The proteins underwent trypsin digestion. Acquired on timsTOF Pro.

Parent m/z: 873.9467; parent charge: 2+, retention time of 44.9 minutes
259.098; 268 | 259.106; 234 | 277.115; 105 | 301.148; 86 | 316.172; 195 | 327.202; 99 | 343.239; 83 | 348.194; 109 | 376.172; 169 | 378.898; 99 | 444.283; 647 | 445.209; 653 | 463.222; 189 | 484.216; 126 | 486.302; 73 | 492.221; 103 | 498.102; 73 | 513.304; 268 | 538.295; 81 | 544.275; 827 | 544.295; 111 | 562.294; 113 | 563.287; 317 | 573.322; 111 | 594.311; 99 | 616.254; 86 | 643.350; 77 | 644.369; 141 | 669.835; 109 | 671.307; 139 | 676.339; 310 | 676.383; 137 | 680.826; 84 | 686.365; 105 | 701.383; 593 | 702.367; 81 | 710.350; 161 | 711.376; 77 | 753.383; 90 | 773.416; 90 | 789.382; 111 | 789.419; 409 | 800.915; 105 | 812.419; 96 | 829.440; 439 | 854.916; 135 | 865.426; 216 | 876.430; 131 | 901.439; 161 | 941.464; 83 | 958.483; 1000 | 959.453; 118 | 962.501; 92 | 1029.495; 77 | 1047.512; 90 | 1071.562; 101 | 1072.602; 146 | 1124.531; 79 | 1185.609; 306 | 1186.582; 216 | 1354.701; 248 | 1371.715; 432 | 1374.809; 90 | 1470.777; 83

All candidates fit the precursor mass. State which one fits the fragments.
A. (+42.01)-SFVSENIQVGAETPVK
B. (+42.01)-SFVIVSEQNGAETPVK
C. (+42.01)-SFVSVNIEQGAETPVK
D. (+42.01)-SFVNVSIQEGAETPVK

C ((+42.01)-SFVSVNIEQGAETPVK). How many b and y ions does each candidate match? 10 for A, 9 for B, 17 for C and 13 for D.

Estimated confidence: 99%
Fragment annotation: 259.106: b2-H2O, 277.115: b2, 327.202: internal VNI, 343.239: y3, 348.194: a3, 444.283: y4, 445.209: b4-H2O, 463.222: b4, 544.275: b5-H2O, 562.294: b5, 573.322: y5, 644.369: y6, 676.339: b6, 686.365: y13^2+, 701.383: y7, 789.419: b7, 800.915: y15-NH3^2+, 812.419: y8-NH3, 829.440: y8, 865.426: precursor-NH3^2+, 901.439: b8-NH3, 941.464: y9-NH3, 958.483: y9, 1029.495: b9-NH3, 1071.562: y10, 1185.609: y11, 1354.701: y13-NH3, 1371.715: y13, 1470.777: y14